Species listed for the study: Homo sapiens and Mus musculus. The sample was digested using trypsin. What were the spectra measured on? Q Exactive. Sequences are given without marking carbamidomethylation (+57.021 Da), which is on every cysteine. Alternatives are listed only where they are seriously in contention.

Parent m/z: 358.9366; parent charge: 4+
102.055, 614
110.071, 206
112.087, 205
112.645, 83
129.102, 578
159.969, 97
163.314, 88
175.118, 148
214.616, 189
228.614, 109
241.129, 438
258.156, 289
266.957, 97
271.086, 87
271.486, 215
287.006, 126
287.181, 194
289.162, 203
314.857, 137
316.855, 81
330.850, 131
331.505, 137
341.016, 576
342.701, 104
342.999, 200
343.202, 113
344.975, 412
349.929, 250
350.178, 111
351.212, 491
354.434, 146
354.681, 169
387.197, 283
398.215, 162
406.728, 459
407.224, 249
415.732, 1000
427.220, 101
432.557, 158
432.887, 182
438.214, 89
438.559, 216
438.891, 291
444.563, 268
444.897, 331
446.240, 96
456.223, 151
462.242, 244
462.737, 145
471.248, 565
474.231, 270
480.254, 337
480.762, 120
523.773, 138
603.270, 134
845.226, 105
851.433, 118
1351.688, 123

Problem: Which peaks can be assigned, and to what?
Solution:
y1 +R 175.118
y2 +N 289.162
y4++ +KR 287.181
y5++ +Q 351.212
y6++ +E 415.732
y7++ +E 480.254
y8++ +S 523.773
y10+++ +RE 444.563
b2 +TR 258.156
b3 +E 387.197
b4 +S 474.231
b5 +E 603.270
y5-NH3++ 342.701
y6-H2O++ 406.728
y6-NH3++ 407.224
y7-H2O++ 471.248
b2-NH3 241.129
b4-H2O 456.223
b4-H2O++ 228.614
p-H2O++++ 354.434
p-NH3++++ 354.681
immonium E 102.055
immonium R-NH3 112.087
y10+++ iso1 444.897

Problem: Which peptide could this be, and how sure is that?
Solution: TRESEEQKRNR
Estimated confidence: secure, 99%
Alternative assignments: none